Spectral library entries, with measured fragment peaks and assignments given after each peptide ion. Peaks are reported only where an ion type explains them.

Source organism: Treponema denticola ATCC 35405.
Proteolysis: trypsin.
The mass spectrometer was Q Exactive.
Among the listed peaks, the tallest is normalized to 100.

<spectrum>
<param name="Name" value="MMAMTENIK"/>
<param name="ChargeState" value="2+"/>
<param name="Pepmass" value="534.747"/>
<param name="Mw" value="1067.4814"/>
<m_z>129.102 130.086 147.113 235.093 260.197 263.087 334.125 357.213 374.241 604.332 735.371 806.408</m_z>
<height>100 37 43 49 15 23 12 10 14 14 11 24</height>
<label>"y(1)-H2O" "y(1)-NH3" "y(1)" "a(2)" "y(2)" "b(2)" "b(3)" "y(3)-NH3" "y(3)" "y(5)" "y(6)" "y(7)"</label>
</spectrum>
Certainty: 99%

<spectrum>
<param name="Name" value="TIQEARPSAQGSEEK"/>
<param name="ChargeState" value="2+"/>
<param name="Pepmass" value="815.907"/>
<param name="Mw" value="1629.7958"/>
<m_z>129.102 130.087 147.113 187.144 215.139 242.150 258.109 258.145 276.155 343.199 387.188 472.238 492.229 549.252 699.381 708.839 806.903 914.422 932.434 954.499 1054.566 1082.558 1139.577 1159.574 1198.619 1226.603 1270.583 1288.604 1327.657 1355.656 1398.658 1399.648 1416.677 1456.710 1484.705</m_z>
<height>70 28 33 100 21 4 9 46 26 11 13 4 11 16 28 12 39 5 18 5 10 15 9 4 8 9 4 16 24 28 4 9 18 15 13</height>
<label>"y(1)-H2O" "y(1)-NH3" "y(1)" "a(2)" "b(2)" "int IQ" "int QE" "y(2)-H2O" "y(2)" "b(3)" "y(3)-H2O" "b(4)" "y(4)" "y(5)" "b(6)" "y(13)(2+)" "p-H2O(2+)" "y(9)-H2O" "y(9)" "b(9)" "a(10)" "b(10)" "b(11)" "y(11)" "a(12)" "b(12)" "y(12)-H2O" "y(12)" "a(13)" "b(13)" "y(13)-H2O" "y(13)-NH3" "y(13)" "a(14)" "b(14)"</label>
</spectrum>
Certainty: 99%

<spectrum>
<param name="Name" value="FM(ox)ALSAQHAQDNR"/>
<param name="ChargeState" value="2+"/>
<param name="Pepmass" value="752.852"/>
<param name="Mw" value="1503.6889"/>
<m_z>120.081 158.093 175.119 201.123 219.080 231.113 272.135 289.162 295.111 302.151 332.164 337.161 348.137 366.148 370.676 404.189 452.189 513.737 532.247 603.283 605.801 720.852 740.342 851.374 868.401 939.438 1009.439 1026.471 1139.558 1193.560 1210.591</m_z>
<height>44 6 24 3 7 35 16 100 64 27 3 7 4 52 6 9 6 10 13 28 7 8 37 11 23 31 12 75 26 6 40</height>
<label>"imm F" "y(1)-NH3" "y(1)" "int LS" "int M(ox)A" "b(2)-CH4SO" "y(2)-NH3" "y(2)" "b(2)" "b(3)-CH4SO" "int M(ox)AL" "int AQH" "b(3)-H2O" "b(3)" "y(6)(2+)" "y(3)" "int HAQD" "y(9)(2+)" "y(4)" "y(5)" "y(11)(2+)" "p-CH4SO(2+)" "y(6)" "y(7)-NH3" "y(7)" "y(8)" "y(9)-NH3" "y(9)" "y(10)" "y(11)-NH3" "y(11)"</label>
</spectrum>
Certainty: 99%

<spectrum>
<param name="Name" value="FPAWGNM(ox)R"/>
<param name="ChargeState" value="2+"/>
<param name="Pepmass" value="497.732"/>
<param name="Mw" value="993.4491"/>
<m_z>120.081 157.109 158.093 159.092 175.119 217.134 245.128 316.165 331.639 355.175 372.199 392.198 412.196 424.196 429.221 493.219 615.300 679.297 686.337 750.335 783.388 847.385</m_z>
<height>78 2 8 31 18 32 29 6 5 4 2 9 5 5 46 24 79 33 100 35 19 2</height>
<label>"imm F" "y(1)-H2O" "y(1)-NH3" "imm W" "y(1)" "a(2)" "b(2)" "b(3)" "y(5)-NH3(2+)" "int PAW" "y(3)-CH4SO" "y(7)-CH4SO(2+)" "int PAWG" "y(7)(2+)" "y(4)-CH4SO" "y(4)" "y(5)-CH4SO" "y(5)" "y(6)-CH4SO" "y(6)" "y(7)-CH4SO" "y(7)"</label>
</spectrum>
Certainty: 99%

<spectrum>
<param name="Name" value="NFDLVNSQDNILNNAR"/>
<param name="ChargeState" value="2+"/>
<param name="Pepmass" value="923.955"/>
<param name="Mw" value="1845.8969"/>
<m_z>120.081 158.092 175.119 185.165 201.123 213.160 214.119 216.097 228.134 229.116 234.123 245.092 246.156 262.118 328.188 359.134 360.119 360.197 376.187 377.145 462.234 473.202 474.242 490.229 570.298 587.326 589.300 700.410 797.427 814.452 929.479 1040.515 1057.538 1127.549 1144.570 1240.608 1241.587 1258.613 1340.655 1357.682 1470.766 1568.759 1585.789</m_z>
<height>21 3 19 4 9 3 6 7 4 12 42 25 10 100 3 11 16 13 5 90 5 3 26 19 4 33 3 8 6 42 20 5 15 4 29 5 23 68 8 31 8 3 8</height>
<label>"imm F" "y(1)-NH3" "y(1)" "int LV-CO" "int DL-CO" "int LV" "int VN" "int SQ" "int NI" "int DL" "a(2)" "b(2)-NH3" "y(2)" "b(2)" "int DLV" "b(3)-H2O" "b(3)-NH3" "y(3)" "int FDL" "b(3)" "a(4)" "b(4)-NH3" "y(4)" "b(4)" "y(5)-NH3" "y(5)" "b(5)" "y(6)" "y(7)-NH3" "y(7)" "y(8)" "y(9)-NH3" "y(9)" "y(10)-NH3" "y(10)" "y(11)-H2O" "y(11)-NH3" "y(11)" "y(12)-NH3" "y(12)" "y(13)" "y(14)-NH3" "y(14)"</label>
</spectrum>
Certainty: 99%

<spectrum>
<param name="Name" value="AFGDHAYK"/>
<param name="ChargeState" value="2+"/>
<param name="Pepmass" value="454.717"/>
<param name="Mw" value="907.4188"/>
<m_z>120.081 129.102 130.086 136.076 147.113 177.103 181.109 191.118 205.098 209.104 219.113 225.099 253.093 259.641 310.115 310.173 324.130 345.663 372.167 381.154 381.215 419.198 457.184 510.212 518.273 528.218 599.261 633.299 672.311 690.321 837.386</m_z>
<height>100 17 10 6 10 1 3 39 1 10 4 1 3 1 24 5 3 2 2 23 6 4 3 1 9 6 1 2 2 14 2</height>
<label>"imm F" "y(1)-H2O" "y(1)-NH3" "imm Y" "y(1)" "int FG-CO" "int HA-CO" "a(2)" "int FG" "int HA" "b(2)" "int DH-CO" "int DH" "y(4)(2+)" "int GDH" "y(2)" "int DHA" "y(6)(2+)" "int HAY" "int GDHA" "y(3)" "y(7)(2+)" "int FGDH" "b(5)-H2O" "y(4)" "b(5)" "b(6)" "y(5)" "y(6)-H2O" "y(6)" "y(7)"</label>
</spectrum>
Certainty: 99%